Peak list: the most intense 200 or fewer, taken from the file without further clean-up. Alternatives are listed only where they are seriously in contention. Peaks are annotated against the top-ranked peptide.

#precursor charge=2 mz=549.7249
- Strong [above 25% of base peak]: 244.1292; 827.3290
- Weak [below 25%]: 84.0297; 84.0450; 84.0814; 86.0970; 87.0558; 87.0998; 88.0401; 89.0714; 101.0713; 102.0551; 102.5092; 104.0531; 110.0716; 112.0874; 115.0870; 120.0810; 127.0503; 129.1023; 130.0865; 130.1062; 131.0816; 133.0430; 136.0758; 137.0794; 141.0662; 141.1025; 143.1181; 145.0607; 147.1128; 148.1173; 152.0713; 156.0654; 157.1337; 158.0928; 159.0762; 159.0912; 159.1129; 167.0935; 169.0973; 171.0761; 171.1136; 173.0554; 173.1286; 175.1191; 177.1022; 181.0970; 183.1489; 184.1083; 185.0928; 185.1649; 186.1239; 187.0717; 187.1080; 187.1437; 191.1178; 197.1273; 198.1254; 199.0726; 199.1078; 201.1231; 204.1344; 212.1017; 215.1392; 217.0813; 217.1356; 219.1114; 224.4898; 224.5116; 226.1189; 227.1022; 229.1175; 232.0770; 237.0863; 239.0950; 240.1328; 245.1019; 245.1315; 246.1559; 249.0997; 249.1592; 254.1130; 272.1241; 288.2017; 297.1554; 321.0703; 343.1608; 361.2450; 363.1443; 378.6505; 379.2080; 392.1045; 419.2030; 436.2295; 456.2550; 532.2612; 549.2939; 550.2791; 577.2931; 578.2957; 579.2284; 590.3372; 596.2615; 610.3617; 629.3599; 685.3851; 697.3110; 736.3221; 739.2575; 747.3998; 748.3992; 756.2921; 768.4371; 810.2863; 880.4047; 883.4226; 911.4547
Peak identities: 175.12: y1; 379.21: y3; 436.23: y4; 596.26: y5; 756.29: y6; 378.65: y6++; 827.33: y7; 173.06: b1; 272.12: b2; 343.16: b3; 158.09: y1-NH3; 419.20: y4-NH3; 254.11: b2-H2O; 145.06: a1; 244.13: a2; 143.12: int VA-CO; 171.11: int VA; 232.08: int AC(cam); 321.07: int C(cam)C(cam); 392.10: int AC(cam)C(cam); 88.04: imm. D; 112.09: imm. R-NH3; 120.08: imm. F; 133.04: imm. C(cam); 245.13: a2 M+1
Peptide: (cam)-DVAC(cam)C(cam)GGFR 0.75; else D(cam)VAC(cam)C(cam)GGFR 0.10
The peaks do not settle the modification site.
Measured neutral mass: 1097.435 Da

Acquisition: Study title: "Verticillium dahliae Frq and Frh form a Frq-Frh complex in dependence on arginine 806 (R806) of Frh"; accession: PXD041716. The sample was sourced from Verticillium dahliae JR2. Mycelia grown 2 days in simulated xylem medium in light; GFP-trap pull-down; chloroform-methanol extraction; trypsin digestion with RapiGest; StageTip cleanup; LC-MS/MS on Q Exactive HF (HCD); MaxQuant/Perseus label-free analysis. Protease: trypsin. Instrument for these spectra: Q Exactive HF. Where isotope peaks gave a fragment's charge, it was converted to its singly charged m/z.